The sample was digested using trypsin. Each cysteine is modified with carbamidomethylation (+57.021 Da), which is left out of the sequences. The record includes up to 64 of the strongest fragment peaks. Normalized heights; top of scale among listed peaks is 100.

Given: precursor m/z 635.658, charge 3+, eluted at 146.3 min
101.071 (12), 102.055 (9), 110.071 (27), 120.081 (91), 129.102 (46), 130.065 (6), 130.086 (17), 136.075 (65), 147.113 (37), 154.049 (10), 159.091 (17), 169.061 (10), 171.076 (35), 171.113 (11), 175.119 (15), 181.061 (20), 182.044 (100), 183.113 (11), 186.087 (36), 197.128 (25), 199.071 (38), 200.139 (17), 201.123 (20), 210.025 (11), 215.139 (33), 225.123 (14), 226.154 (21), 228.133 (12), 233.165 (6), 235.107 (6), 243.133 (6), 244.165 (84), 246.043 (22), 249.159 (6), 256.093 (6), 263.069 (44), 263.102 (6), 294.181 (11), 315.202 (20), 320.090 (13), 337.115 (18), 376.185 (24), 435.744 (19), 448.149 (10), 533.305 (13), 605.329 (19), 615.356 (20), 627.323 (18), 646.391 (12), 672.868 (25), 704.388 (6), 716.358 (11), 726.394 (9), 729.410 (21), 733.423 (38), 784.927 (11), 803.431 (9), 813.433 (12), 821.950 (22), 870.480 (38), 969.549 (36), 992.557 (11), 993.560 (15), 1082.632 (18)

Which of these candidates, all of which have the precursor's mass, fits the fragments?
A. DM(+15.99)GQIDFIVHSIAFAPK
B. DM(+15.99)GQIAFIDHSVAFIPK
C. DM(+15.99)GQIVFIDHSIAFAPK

Candidate A: DM(+15.99)GQIDFIVHSIAFAPK. How many b and y ions does each candidate match? 17 for A, 8 for B and 14 for C.

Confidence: 0.99
Explained peaks:
| m/z | ion |
|---|---|
| 101.07 | immonium Q |
| 110.07 | immonium H |
| 120.08 | immonium F |
| 129.10 | y1-H2O |
| 130.09 | y1-NH3 |
| 147.11 | y1 |
| 183.11 | SI-H2O internal |
| 186.09 | GQ internal |
| 199.07 | b2-CH4SO |
| 201.12 | SI internal |
| 226.15 | y2-H2O |
| 235.11 | DF-CO internal |
| 244.17 | y2 |
| 256.09 | b3-CH4SO |
| 263.07 | b2 |
| 263.10 | DF internal |
| 315.20 | y3 |
| 320.09 | b3 |
| 376.19 | IDF internal |
| 435.74 | y8++ |
| 448.15 | b4 |
| 533.31 | y5 |
| 615.36 | y11++ |
| 646.39 | y6 |
| 672.87 | y12++ |
| 729.41 | y13++ |
| 733.42 | y7 |
| 784.93 | y14-NH3++ |
| 813.43 | y15-NH3++ |
| 821.95 | y15++ |
| 870.48 | y8 |
| 969.55 | y9 |
| 1082.63 | y10 |